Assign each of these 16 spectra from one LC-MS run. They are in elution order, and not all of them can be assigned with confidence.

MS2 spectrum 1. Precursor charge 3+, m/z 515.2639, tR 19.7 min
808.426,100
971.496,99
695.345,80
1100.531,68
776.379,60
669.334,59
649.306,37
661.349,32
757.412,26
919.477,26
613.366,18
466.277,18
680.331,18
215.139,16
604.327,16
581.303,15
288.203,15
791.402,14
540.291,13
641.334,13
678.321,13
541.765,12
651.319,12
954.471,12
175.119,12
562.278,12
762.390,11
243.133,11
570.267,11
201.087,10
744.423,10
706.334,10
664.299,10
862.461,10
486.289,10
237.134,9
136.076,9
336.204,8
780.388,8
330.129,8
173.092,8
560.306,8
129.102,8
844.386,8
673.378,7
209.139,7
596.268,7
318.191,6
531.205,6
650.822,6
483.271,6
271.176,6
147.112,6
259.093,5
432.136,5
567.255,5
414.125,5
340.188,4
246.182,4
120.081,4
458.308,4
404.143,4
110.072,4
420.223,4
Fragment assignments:
110.072,imm. H
175.119,y1+
215.139,a2+
243.133,b2+
271.176,y2-NH3+
288.203,y2+
562.278,y4+
596.268,b5+
649.306,y5+
706.334,y12-NH3++
762.390,y6+
780.388,b7+
Likeliest peptide: LETHDLALSC[+57.0215]NIR at M+2
Estimated confidence: 0.90
Bond coverage: 7 of 12 | Order not fixed by the main ion series: L1-E2, T3-D5, L6-A7, C10-N11

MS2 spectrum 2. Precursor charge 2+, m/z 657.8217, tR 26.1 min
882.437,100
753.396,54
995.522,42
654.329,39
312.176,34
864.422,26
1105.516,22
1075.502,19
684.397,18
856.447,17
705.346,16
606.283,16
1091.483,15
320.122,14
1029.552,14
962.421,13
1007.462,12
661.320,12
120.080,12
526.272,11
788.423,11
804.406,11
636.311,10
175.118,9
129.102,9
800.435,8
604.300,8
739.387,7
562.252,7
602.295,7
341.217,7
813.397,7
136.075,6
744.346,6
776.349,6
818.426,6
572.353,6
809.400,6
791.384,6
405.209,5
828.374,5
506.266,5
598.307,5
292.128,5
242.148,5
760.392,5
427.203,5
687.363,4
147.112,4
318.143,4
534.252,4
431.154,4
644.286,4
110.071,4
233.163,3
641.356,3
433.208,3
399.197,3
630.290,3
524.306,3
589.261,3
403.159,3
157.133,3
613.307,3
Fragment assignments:
110.071,imm. H
120.080,imm. F
175.118,y1+
292.128,a3+
312.176,y2+
320.122,b3+
405.209,a4+
427.203,y3+
433.208,b4+
526.272,y4+
534.252,a5+
562.252,b5+
644.286,b6-NH3+
654.329,y5+
661.320,b6+
753.396,y6+
864.422,y7-H2O+
882.437,y7+
995.522,y8+
Likeliest peptide: N[+0.9840]GFLEVQVDHR
Estimated confidence: 0.98
Precursor mass error: -5.8 ppm | Bond coverage: 8 of 10 | Order not fixed by the main ion series: N1-F3

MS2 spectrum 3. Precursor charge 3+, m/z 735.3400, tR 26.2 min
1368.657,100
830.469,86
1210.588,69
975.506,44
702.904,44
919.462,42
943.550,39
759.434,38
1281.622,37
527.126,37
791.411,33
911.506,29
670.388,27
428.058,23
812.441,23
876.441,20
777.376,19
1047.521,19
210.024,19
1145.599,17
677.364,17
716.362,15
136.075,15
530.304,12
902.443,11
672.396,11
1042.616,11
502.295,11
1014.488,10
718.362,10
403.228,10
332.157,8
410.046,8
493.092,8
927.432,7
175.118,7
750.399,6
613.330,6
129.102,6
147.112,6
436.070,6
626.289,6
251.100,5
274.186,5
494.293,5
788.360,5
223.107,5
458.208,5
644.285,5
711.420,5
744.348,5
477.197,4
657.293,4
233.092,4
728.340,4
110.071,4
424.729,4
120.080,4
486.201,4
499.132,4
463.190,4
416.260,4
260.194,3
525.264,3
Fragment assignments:
110.071,imm. H
120.080,imm. F
136.075,imm. Y
175.118,y1+
223.107,a2+
233.092,b2-H2O+
251.100,b2+
332.157,b3-H2O+
416.260,y4+
530.304,y5+
677.364,y6+
744.348,y13-H2O++
791.411,y7+
902.443,y8-NH3+
919.462,y8+
927.432,y17++
1047.521,y9+
1210.588,y10+
1281.622,y11+
1368.657,y12+
Likeliest peptide: YSVFGSGHSAYQQNFNAVAR at M+1
Estimated confidence: 0.99
Bond coverage: 12 of 19 | Order not fixed by the main ion series: Y1-S2, F4-H8, A17-A19

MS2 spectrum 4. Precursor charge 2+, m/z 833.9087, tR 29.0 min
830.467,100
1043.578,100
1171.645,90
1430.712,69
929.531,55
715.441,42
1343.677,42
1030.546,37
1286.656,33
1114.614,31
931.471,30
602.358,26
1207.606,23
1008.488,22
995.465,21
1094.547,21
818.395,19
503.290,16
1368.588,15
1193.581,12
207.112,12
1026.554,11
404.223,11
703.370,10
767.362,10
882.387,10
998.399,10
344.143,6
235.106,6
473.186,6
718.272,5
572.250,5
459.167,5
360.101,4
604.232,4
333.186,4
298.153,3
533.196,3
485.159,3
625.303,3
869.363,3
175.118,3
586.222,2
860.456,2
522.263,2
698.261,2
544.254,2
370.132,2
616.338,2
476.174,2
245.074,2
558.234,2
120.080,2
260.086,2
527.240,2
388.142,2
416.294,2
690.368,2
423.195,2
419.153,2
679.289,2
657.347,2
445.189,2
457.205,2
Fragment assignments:
175.118,y1+
344.143,b3+
445.189,a4+
473.186,b4+
522.263,y4+
544.254,a5+
572.250,b5+
616.338,y6-CH4SO+
703.370,y7-CH4SO+
767.362,y7+
818.395,y8-CH4SO+
882.387,y8+
931.471,y9-CH4SO+
995.465,y9+
1030.546,y10-CH4SO+
1094.547,y10+
Likeliest peptide: LDDEVVLDSSAIM[+15.9949]SR at M+1
Estimated confidence: 0.80

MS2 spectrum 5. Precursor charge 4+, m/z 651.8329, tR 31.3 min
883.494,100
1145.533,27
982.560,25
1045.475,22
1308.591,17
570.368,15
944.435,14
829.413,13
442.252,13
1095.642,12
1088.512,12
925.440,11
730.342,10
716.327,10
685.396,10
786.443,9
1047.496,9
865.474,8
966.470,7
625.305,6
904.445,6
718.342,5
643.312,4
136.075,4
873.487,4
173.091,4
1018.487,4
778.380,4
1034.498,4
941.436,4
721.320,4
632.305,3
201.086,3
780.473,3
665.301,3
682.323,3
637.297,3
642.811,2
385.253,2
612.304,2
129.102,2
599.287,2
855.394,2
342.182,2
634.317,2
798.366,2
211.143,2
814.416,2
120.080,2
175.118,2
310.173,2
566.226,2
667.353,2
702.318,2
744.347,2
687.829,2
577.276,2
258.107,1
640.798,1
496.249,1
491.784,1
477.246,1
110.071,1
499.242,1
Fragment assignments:
110.071,imm. H
120.080,imm. F
136.075,imm. Y
173.091,a2+
175.118,y1+
201.086,b2+
211.143,internal-PI
258.107,b3+
385.253,y3+
442.252,y8++
491.784,y9++
570.368,y5+
685.396,y6+
786.443,y7+
883.494,y8+
982.560,y9+
1095.642,y10+
Likeliest peptide: AEGYFIVHADNQYIVPTDGKPIR at M+1
Estimated confidence: 0.60
Not ruled out: AEGYFIVHADN[+0.9840]QYIVPTDGKPIR (0.25); AEGYFIVHADNQ[+0.9840]YIVPTDGKPIR (0.05)
The extra dalton could be deamidation or an isotope peak.

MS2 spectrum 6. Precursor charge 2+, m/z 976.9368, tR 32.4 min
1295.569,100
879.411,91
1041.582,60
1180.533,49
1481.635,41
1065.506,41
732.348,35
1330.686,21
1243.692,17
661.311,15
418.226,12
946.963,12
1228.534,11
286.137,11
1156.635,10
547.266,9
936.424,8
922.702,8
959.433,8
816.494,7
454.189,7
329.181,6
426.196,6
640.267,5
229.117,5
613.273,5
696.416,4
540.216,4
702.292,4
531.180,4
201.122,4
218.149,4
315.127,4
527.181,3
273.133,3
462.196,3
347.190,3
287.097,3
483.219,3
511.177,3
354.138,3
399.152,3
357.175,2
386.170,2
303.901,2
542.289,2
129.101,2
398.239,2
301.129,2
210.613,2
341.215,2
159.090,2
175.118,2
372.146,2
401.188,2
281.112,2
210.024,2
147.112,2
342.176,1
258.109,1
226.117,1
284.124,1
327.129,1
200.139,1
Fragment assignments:
129.101,y1-H2O+
147.112,y1+
159.090,imm. W
200.139,y2-H2O+
201.122,a2+
218.149,y2+
229.117,b2+
273.133,internal-NW-CO
286.137,b3+
301.129,internal-NW
315.127,internal-ANE
329.181,y3-H2O+
347.190,y3+
357.175,b4+
372.146,internal-EGAN
418.226,y4+
454.189,b5-NH3+
462.196,internal-FANE
531.180,internal-NWDD
547.266,y5+
640.267,b6-NH3+
661.311,y6+
732.348,y7+
879.411,y8+
1065.506,y10+
1180.533,y11+
1295.569,y12+
1481.635,y13+
Likeliest peptide: VEGANWDDSVFANEAEAK at M+1
Estimated confidence: 0.98
Bond coverage: 15 of 17 | Order not fixed by the main ion series: V1-E2, S9-V10

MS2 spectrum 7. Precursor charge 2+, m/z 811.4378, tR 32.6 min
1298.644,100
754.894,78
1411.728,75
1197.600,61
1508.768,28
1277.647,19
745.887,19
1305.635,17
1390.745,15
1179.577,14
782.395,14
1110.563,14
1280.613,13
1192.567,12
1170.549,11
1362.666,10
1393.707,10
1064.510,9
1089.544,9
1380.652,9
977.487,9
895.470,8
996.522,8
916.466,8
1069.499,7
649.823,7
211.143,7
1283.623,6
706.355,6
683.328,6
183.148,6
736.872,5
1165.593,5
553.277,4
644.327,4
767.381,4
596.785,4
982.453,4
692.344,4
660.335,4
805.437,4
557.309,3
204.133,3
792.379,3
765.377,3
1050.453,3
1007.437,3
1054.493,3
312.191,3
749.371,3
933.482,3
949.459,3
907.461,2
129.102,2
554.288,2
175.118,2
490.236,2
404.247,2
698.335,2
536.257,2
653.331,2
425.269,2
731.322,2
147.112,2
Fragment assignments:
129.102,y1-H2O+
147.112,y1+
183.148,a2+
204.133,y2+
211.143,b2+
312.191,internal-PLT
404.247,y4+
425.269,b4+
649.823,y12++
683.328,y6+
745.887,y14-H2O++
754.894,y14++
765.377,y7-NH3+
782.395,y7+
895.470,y8+
996.522,y9+
1110.563,y10+
1179.577,y11-H2O+
1197.600,y11+
1298.644,y12+
1305.635,b12+
1393.707,y13-H2O+
1411.728,y13+
1508.768,y14+
Likeliest peptide: IPLTSNTIVEQSLGK, carrying a sodium ion in place of a proton (+21.982 Da) at an undetermined site
Estimated confidence: 0.90

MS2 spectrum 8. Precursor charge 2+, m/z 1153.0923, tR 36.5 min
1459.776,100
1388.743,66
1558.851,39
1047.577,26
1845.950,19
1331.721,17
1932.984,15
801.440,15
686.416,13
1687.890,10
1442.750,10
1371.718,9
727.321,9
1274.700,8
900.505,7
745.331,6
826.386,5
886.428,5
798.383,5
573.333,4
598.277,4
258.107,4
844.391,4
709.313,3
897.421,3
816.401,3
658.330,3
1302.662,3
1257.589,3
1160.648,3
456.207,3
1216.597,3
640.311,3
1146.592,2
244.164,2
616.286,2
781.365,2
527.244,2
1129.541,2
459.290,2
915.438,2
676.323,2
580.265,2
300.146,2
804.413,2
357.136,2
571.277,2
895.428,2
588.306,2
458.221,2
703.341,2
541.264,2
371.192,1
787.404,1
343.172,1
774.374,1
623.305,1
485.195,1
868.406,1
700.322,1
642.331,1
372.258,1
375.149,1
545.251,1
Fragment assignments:
244.164,y2+
258.107,b3+
371.192,b4+
372.258,y3+
375.149,internal-SGTE
458.221,b5+
459.290,y4+
573.333,y5+
598.277,b7-H2O+
616.286,b7+
686.416,y6+
727.321,b8-H2O+
745.331,b8+
801.440,y7+
816.401,a9+
826.386,b9-H2O+
844.391,b9+
897.421,b10-H2O+
900.505,y8+
915.438,b10+
1047.577,y9+
1160.648,y10+
1274.700,y11+
1331.721,y12+
1371.718,y13-NH3+
1388.743,y13+
1442.750,y14-NH3+
1459.776,y14+
1558.851,y15+
1687.890,y16+
1845.950,y18+
1932.984,y19+
Likeliest peptide: AGELSGTEVAGGNIFVDLNSKPK at M+2
Estimated confidence: 0.99
Bond coverage: 18 of 22 | Order not fixed by the main ion series: A1-E3, G6-T7, P22-K23

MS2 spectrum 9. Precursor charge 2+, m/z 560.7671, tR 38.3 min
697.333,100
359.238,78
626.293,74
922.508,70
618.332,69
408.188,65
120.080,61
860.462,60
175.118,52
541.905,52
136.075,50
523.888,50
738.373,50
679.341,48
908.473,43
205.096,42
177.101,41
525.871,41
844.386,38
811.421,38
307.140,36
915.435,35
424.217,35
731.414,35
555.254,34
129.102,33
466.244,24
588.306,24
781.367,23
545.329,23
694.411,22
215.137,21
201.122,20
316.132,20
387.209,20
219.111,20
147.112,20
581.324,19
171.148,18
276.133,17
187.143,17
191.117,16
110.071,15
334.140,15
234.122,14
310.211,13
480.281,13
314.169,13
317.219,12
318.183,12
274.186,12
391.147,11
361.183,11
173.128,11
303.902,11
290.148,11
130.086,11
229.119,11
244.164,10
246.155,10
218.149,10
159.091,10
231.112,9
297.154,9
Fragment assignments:
120.080,imm. F
129.102,y1-H2O+
130.086,y1-NH3+
147.112,y1+
177.101,a2+
205.096,b2+
276.133,b3+
290.148,internal-AFA
307.140,y2+
361.183,internal-AFAA
408.188,y3+
555.254,y4+
626.293,y5+
697.333,y6+
844.386,y7+
915.435,y8+
Likeliest peptide: GFAFAAFTC[+57.0215]K at M+1
Estimated confidence: 0.99
Bond coverage: 8 of 9 | Order not fixed by the main ion series: G1-F2

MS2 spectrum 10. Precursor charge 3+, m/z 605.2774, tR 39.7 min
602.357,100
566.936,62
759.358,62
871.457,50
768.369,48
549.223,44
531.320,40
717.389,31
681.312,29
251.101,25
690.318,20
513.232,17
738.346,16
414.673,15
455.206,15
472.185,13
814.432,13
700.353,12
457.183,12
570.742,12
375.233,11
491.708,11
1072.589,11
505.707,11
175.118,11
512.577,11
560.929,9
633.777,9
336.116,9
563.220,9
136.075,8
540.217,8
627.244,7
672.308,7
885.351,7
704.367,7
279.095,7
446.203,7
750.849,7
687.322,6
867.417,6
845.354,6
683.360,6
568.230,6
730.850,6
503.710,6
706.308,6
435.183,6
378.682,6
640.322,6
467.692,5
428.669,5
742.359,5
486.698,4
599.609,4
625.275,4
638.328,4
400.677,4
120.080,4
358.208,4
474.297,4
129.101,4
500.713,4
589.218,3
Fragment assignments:
136.075,imm. Y
175.118,y1+
251.101,a2+
279.095,b2+
336.116,b3+
358.208,y3-NH3+
375.233,y3+
435.183,b4+
474.297,y4+
512.577,y15+++
531.320,y5+
566.936,y16+++
568.230,y11-H2O++
599.609,p-NH3+++
602.357,y6+
625.275,y12-NH3++
633.777,y12++
681.312,y13-H2O++
690.318,y13++
700.353,y7-NH3+
717.389,y7+
730.850,y14-H2O++
759.358,y15-H2O++
768.369,y15++
814.432,y8+
871.457,y9+
Likeliest peptide: DYGVLIEDGPDAGVSLR with a calcium ion in place of two protons (+37.947 Da) (unlocalised)
Estimated confidence: 0.90

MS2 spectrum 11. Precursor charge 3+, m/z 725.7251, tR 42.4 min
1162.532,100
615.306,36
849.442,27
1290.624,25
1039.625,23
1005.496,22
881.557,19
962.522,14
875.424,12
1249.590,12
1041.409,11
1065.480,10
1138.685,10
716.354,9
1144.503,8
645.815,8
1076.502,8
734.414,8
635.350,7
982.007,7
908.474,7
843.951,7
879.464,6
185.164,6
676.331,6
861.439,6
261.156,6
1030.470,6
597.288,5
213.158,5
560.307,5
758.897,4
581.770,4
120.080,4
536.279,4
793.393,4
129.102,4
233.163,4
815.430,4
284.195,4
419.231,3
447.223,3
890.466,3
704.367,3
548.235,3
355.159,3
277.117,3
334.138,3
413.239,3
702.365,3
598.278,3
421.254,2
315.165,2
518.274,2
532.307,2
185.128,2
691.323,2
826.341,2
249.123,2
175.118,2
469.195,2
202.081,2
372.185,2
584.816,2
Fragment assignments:
120.080,imm. F
129.102,y1-H2O+
185.164,a2+
213.158,b2+
249.123,internal-FE-CO
261.156,y2+
277.117,internal-FE
284.195,internal-GIL
334.138,internal-FEG
355.159,internal-PGAE
372.185,y3-H2O+
413.239,internal-EGIL
447.223,internal-LFEG
548.235,internal-PSM[+31.9898]VT
581.770,y11++
598.278,y6-NH3+
615.306,y6+
645.815,y12++
702.365,y13++
716.354,y7+
758.897,y14++
843.951,y16++
908.474,y17++
982.007,y18++
1065.480,y10+
1162.532,y11+
1290.624,y12+
Likeliest peptide: VLFEGILLKPSM[+31.9898]VTPGAENK
Estimated confidence: 0.90
Precursor mass error: -5.6 ppm | Bond coverage: 11 of 19 | Order not fixed by the main ion series: V1-L2, G5-I6, S11-V13, P15-E18, N19-K20

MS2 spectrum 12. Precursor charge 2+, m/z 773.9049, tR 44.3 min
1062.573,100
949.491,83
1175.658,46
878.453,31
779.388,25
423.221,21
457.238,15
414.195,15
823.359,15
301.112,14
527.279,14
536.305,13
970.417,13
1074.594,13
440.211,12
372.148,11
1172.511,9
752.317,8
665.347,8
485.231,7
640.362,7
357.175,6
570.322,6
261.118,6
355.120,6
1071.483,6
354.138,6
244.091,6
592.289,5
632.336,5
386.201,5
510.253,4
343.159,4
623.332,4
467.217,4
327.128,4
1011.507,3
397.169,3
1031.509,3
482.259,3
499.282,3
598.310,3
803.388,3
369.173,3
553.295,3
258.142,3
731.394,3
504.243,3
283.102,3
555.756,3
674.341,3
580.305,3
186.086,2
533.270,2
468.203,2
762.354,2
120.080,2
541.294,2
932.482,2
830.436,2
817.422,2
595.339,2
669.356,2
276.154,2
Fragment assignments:
120.080,imm. F
186.086,internal-GQ
244.091,b3+
258.142,y2-H2O+
276.154,y2+
301.112,internal-N[+0.9840]GQ
343.159,internal-VNE
354.138,b4-H2O+
355.120,b4-NH3+
357.175,internal-NEI
372.148,b4+
414.195,internal-N[+0.9840]GQI
423.221,y3+
457.238,a5+
467.217,b5-H2O+
468.203,b5-NH3+
485.231,b5+
504.243,internal-NEIF
536.305,y4+
570.322,a6+
580.305,b6-H2O+
598.310,b6+
665.347,y5+
669.356,b7+
762.354,y6-NH3+
779.388,y6+
878.453,y7+
949.491,y8+
1011.507,b10+
1062.573,y9+
1175.658,y10+
Likeliest peptide: AN[+0.9840]GQILAVNEIFEK
Estimated confidence: 0.95
Precursor mass error: -5.6 ppm | Bond coverage: 10 of 13 | Order not fixed by the main ion series: A1-G3, E13-K14

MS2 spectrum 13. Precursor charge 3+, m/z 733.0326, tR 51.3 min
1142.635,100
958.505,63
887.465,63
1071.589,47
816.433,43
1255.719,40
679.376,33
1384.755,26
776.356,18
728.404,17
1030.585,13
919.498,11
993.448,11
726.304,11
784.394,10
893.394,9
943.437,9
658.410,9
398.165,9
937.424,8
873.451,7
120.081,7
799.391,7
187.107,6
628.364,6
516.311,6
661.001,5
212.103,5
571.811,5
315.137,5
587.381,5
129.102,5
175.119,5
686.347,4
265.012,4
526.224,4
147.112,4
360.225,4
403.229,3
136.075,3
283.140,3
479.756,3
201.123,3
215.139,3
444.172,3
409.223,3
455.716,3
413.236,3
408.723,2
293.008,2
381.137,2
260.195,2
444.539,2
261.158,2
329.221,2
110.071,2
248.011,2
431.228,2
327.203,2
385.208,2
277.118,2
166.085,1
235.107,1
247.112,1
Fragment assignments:
110.071,imm. H
136.075,imm. Y
175.119,y1+
187.107,a2+
327.203,internal-ALAA
385.208,internal-AEIA
403.229,y3+
408.723,y6++
409.223,y6++ isotope
444.172,internal-DQAE
479.756,y8++
516.311,y4+
571.811,y10++
628.364,y11++
679.376,y5+
728.404,y13++
816.433,y6+
887.465,y7+
958.505,y8+
1071.589,y9+
1142.635,y10+
1255.719,y11+
1384.755,y12+
Likeliest peptide: DVPN[+0.9840]ADQAEIALAAHYIIDR at M+1
Estimated confidence: 0.65
Not ruled out: DVPNADQAEIALAAHYIIDR at M+2 (0.15); DVPNADQ[+0.9840]AEIALAAHYIIDR at M+1 (0.10)
The extra dalton could be deamidation or an isotope peak.

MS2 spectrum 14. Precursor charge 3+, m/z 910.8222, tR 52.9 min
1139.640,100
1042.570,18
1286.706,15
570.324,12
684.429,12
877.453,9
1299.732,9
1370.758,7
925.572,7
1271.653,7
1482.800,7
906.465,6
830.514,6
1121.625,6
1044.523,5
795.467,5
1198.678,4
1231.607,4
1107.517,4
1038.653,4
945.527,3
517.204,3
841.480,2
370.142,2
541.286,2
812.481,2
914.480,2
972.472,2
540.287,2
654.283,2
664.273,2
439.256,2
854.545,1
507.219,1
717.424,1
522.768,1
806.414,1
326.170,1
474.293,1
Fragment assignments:
326.170,internal-PID
439.256,internal-PIDL
474.293,y4+
541.286,b12-H2O++
684.429,y6+
795.467,y7-NH3+
812.481,y7+
925.572,y8+
1038.653,y9+
1042.570,b11+
1198.678,y10+
1299.732,y11+
1370.758,y12+
Likeliest peptide: AAKPFVNGGLSGM[+15.9949]LATC[+57.0215]IIQPIDLVK at M+1
Estimated confidence: 0.60
Not ruled out: AAKPFVN[+0.9840]GGLSGM[+15.9949]LATC[+57.0215]IIQPIDLVK (0.30)
The extra dalton could be deamidation or an isotope peak.

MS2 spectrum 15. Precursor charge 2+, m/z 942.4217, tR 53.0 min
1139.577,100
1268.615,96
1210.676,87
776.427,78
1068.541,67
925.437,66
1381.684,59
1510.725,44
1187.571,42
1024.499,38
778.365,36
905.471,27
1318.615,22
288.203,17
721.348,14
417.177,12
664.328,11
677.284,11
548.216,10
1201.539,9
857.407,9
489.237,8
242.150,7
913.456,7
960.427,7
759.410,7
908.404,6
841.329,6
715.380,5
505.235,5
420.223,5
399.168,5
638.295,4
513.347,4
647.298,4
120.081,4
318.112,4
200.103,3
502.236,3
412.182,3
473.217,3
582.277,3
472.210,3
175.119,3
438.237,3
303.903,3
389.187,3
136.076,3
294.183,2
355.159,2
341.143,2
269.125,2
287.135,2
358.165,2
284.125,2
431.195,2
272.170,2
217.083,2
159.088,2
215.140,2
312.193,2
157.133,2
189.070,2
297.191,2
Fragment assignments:
120.081,imm. F
136.076,imm. Y
200.103,b2+
269.125,b3-H2O+
284.125,internal-GPE
287.135,b3+
341.143,internal-GGPE
355.159,internal-PEQ
412.182,internal-GPEQ
417.177,b4-NH3+
420.223,y3-H2O+
438.237,y3+
548.216,b5-NH3+
647.298,y5-NH3+
664.328,y5+
721.348,y6+
778.365,y7+
841.329,b7-H2O+
908.404,y8-NH3+
925.437,y8+
1024.499,y9+
1187.571,y10+
1318.615,y11+
Likeliest peptide: QASFMMYVFGGPEQYK at M+1
Estimated confidence: 0.99
Bond coverage: 10 of 15 | Order not fixed by the main ion series: Q1-A2, F4-M5, P12-E13, Q14-K16

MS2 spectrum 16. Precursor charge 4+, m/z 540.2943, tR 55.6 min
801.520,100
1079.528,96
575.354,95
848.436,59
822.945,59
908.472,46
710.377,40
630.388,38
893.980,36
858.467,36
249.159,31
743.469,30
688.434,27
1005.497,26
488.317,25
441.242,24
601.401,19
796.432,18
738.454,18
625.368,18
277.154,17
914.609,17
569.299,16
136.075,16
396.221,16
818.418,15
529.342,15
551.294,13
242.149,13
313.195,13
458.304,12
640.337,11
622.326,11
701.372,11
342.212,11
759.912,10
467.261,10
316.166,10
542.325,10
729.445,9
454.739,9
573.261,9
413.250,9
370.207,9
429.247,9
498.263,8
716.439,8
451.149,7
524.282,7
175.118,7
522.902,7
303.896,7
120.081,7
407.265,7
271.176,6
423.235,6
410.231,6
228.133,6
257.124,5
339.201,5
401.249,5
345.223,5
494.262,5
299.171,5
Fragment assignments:
175.118,y1+
228.133,internal-GAV
242.149,internal-AGL
257.124,b4+
271.176,y2-NH3+
299.171,internal-GAGL
342.212,a5+
370.207,b5+
413.250,a6+
423.235,b6-H2O+
441.242,b6+
454.739,y8++
488.317,y4+
551.294,b8-H2O+
569.299,b8+
601.401,y5+
622.326,b9-H2O+
640.337,b9+
701.372,y14-H2O++
710.377,y14++
759.912,y15++
796.432,b11+
908.472,y8+
1005.497,y9-NH3+
1079.528,y10+
Likeliest peptide: AGAGLAAGAVGALVGNPADLSLIR with an aluminium ion in place of three protons (+23.958 Da); the site is not settled
Estimated confidence: 0.90

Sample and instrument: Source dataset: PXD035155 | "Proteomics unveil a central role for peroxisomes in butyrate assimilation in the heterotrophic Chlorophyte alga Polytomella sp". The origin of the sample is Polytomella sp. SAG 198.80. Protease used: trypsin. Note that the instrument was Q Exactive HF.